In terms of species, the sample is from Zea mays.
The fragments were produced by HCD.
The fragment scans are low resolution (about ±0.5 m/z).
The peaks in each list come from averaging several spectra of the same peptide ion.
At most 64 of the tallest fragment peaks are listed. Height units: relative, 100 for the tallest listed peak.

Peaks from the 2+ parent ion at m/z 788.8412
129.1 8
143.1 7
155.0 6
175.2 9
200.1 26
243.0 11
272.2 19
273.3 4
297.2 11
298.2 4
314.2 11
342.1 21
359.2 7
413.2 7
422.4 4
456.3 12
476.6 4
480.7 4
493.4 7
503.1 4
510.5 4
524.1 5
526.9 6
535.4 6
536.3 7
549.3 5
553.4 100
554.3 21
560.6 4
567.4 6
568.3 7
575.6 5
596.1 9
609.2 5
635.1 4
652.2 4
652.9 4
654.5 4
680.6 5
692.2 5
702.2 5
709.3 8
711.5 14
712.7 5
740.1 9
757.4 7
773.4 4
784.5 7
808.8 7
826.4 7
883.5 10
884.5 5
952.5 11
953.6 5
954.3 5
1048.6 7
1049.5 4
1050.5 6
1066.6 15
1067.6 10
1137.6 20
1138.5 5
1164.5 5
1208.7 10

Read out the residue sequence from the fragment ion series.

At charge 2+, a precursor m/z of 788.8412 gives a neutral mass of 1575.668 Da.

y series | from C-terminus | start H2O + H+ (19.018):
y1 175.2: +156.2 = R
y2 272.2: +97.0 = P
y3 359.2: +87.0 = S
y4 456.3: +97.1 = P
y5 553.4: +97.1 = P
y6 654.5: +101.1 = T
y7 711.5: +57.0 = G
y8 826.4: +114.9 = D
y9 883.5: +57.1 = G
y 1050.5: +167.0 = residues left unassigned
y 1164.5: +114.0 = N
End of the y ladder to MH+: 412.2 = residues left unassigned

The b series goes from the N-terminus, and its starting value is a proton (1.007):
b2 143.1: +142.1 = tentatively A + A
b3 200.1: +57.0 = G
b5 342.1: +142.0 = tentatively A + A
b6 413.2: +71.1 = A

The steps fix <gap 142.1>G<gap 142.0>AN<gap 167.0>GDGTPPSPR, where a mass stands for residues that they leave open.

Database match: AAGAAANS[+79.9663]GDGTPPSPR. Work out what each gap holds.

142.1 = AA (calculated 142.074)
142.0 = AA (calculated 142.074)
167.0 = S[+79.9663] (calculated 166.998)
Calculated mass 1575.668 Da; observed 1575.668 Da.

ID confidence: 0.99
Fragment annotation: 175.2 y1 | 272.2 y2 | 359.2 y3 | 456.3 y4 | 553.4 y5 | 654.5 y6 | 711.5 y7 | 826.4 y8 | 883.5 y9 | 1050.5 y10 | 1164.5 y11 | 143.1 b2 | 200.1 b3 | 342.1 b5 | 413.2 b6 | 535.4 y5-H2O | 536.3 y5-NH3 | 952.5 y10-H3PO4 | 1066.6 y11-H3PO4 | 1137.6 y12-H3PO4 | 1208.7 y13-H3PO4 | 243.0 a4 | 314.2 a5 | 740.1 precursor-H3PO4²⁺ | 554.3 y5 M+1 | 884.5 y9 M+1 | 953.6 y10-H3PO4 M+1 | 1067.6 y11-H3PO4 M+1 | 1138.5 y12-H3PO4 M+1